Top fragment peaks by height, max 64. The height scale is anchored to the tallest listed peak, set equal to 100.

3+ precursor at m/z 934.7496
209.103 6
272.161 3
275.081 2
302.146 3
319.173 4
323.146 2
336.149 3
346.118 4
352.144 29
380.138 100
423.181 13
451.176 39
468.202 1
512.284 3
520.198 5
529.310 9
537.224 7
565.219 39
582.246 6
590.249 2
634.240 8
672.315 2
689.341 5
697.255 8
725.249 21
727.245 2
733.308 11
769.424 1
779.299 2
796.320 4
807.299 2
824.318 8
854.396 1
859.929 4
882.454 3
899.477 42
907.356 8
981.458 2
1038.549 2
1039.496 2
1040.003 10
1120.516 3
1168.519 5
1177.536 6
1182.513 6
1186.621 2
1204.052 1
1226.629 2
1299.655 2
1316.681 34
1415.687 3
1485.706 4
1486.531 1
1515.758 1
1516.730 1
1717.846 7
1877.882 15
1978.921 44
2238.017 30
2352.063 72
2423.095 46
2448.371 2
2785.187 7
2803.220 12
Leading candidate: (pyro)-QMHANC(cam)VTC(cam)GQTDNFRPIC(cam)PIGSR
Estimated confidence: 0.99
Not ruled out: none in contention
Modified residues: cyclisation to pyroglutamate on the N-terminus, carbamidomethylation on C6, carbamidomethylation on C9 and carbamidomethylation on C19; Elemental formula: C114H180N38O37S4; Error: +0.5 ppm; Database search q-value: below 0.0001; Taxon: Schistosoma mansoni; Measured neutral mass: 2801.227 Da; Residues whose order the peaks leave open: Q1-H3, G10-D13, N14-R16, P17-I18, P20-I21, G22-R24
Assignments:
209.103 6 int HA
272.161 3 unknown
275.081 2 int NC(cam)
302.146 3 y(3)-NH3
319.173 4 y(3)
323.146 2 int HAN
336.149 3 unknown
346.118 4 int ANC(cam)
352.144 29 a(3)
380.138 100 b(3)
423.181 13 a(4)
451.176 39 b(4)
468.202 1 unknown
512.284 3 y(5)-NH3
520.198 5 unknown
529.310 9 y(5)
537.224 7 a(5)
565.219 39 b(5)
582.246 6 unknown
590.249 2 unknown
634.240 8 unknown
672.315 2 y(6)-NH3
689.341 5 y(6)
697.255 8 a(6)
725.249 21 b(6)
727.245 2 unknown
733.308 11 unknown
769.424 1 unknown
779.299 2 unknown
796.320 4 a(7)
807.299 2 unknown
824.318 8 b(7)
854.396 1 unknown
859.929 4 unknown
882.454 3 y(8)-NH3
899.477 42 y(8)
907.356 8 b(8)-H2O
981.458 2 y(17)-NH3 2+
1038.549 2 y(9)-NH3
1039.496 2 y(18) 2+
1040.003 10 unknown
1120.516 3 unknown
1168.519 5 unknown
1177.536 6 unknown
1182.513 6 unknown
1186.621 2 unknown
1204.052 1 unknown
1226.629 2 unknown
1299.655 2 y(11)-NH3
1316.681 34 y(11)
1415.687 3 unknown
1485.706 4 unknown
1486.531 1 unknown
1515.758 1 unknown
1516.730 1 unknown
1717.846 7 y(15)
1877.882 15 y(16)
1978.921 44 y(17)
2238.017 30 y(19)
2352.063 72 y(20)
2423.095 46 y(21)
2448.371 2 unknown
2785.187 7 unknown
2803.220 12 unknown

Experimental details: Origin (species): Schistosoma mansoni. Experimental condition: material: esophageal fragment; time: adult, 45 days after mouse infection. Proteins were subjected to digestion with trypsin.